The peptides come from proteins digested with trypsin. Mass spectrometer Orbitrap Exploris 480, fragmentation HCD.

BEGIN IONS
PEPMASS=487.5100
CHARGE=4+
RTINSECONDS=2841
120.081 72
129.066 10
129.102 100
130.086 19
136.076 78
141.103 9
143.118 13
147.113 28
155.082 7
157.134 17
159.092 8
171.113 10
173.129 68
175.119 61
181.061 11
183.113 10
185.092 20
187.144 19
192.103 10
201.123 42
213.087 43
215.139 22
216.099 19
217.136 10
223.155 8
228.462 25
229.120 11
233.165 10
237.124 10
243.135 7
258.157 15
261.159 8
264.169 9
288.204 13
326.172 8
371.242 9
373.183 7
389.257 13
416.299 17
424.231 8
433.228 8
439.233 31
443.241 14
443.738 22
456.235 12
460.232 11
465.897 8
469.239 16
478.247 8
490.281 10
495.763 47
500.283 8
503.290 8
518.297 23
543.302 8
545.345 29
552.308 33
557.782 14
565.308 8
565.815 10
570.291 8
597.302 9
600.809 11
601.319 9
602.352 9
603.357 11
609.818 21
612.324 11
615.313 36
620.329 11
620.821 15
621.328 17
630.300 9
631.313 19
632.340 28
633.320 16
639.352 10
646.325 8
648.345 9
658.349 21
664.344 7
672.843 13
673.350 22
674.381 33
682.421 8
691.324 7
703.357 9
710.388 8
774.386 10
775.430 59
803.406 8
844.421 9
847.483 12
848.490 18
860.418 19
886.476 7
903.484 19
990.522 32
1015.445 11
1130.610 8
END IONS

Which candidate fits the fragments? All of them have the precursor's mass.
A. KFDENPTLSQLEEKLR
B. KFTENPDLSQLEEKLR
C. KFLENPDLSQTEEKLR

C = KFLENPDLSQTEEKLR.

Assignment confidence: near certain
Fragment annotation:
  120.081 imm. F
  175.119 y1
  258.157 b2-18
  264.169 y4-18^2+
  288.204 y2
  326.172 internal PDL
  371.242 b3-18
  389.257 b3
  416.299 y3
  439.233 y11^3+
  443.241 y7-18^2+
  443.738 y7-17^2+
  495.763 y8^2+
  500.283 b4-18
  518.297 b4
  543.302 y9-18^2+
  545.345 y4
  552.308 y9^2+
  600.809 y10-18^2+
  609.818 y10^2+
  615.313 b5-17
  632.340 b5
  658.349 y11^2+
  674.381 y5
  775.430 y6
  844.421 b7
  886.476 y7-17
  903.484 y7
  990.522 y8